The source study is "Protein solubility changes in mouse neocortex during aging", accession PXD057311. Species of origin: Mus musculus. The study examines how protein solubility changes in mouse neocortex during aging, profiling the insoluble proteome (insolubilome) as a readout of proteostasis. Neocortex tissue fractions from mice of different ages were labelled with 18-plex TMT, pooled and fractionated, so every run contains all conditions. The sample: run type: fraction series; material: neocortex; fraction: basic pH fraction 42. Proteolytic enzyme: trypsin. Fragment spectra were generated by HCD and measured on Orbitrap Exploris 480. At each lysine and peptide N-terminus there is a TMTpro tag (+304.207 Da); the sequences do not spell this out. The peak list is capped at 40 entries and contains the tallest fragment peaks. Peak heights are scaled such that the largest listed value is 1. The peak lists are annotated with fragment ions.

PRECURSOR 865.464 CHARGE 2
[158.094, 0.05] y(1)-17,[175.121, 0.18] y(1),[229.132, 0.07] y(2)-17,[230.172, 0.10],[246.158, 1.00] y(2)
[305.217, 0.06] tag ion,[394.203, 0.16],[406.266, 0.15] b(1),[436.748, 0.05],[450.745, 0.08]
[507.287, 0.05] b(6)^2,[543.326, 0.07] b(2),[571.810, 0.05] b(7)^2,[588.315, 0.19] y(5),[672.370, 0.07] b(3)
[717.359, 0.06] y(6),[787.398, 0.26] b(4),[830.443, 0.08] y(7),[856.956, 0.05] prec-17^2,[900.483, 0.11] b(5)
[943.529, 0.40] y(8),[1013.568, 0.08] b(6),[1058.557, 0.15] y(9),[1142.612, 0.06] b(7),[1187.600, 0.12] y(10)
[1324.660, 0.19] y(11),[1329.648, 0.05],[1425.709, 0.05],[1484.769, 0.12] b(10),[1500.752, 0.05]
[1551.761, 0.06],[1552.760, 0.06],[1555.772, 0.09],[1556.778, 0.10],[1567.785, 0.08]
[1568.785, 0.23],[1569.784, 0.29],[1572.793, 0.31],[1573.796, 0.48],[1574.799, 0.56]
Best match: THEDILENLDAR, 99%
Modified residues: only the fixed ones
Elemental formula: C67[13C]7H121N19[15N]2O26
Calculated mass: 1728.8967 Da
Intensity explained: 56%
Bonds covered: 9 of 11
Neutral mass: 1728.913 Da
Residues whose order the peaks leave open: N8-D10